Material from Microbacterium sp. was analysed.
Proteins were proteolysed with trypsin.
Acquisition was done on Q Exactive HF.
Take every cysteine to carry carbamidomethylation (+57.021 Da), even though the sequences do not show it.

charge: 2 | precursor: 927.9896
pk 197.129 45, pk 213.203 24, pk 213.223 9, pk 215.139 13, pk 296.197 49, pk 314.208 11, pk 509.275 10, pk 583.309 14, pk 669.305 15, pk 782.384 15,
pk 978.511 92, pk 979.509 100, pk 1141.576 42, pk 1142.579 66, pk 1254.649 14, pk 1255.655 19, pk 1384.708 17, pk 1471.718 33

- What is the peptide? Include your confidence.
  LTVASEIYPVLCGSAFK - very strong

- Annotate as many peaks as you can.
  979.509 y9 M+1; 978.511 y9; 296.197 b3-H2O; 197.129 b2-H2O; 1141.576 y10; 1255.655 y11 M+1; 669.305 y6; 782.384 y7; 1254.649 y11; 583.309 b6-H2O; 215.139 b2; 314.208 b3; 509.275 y5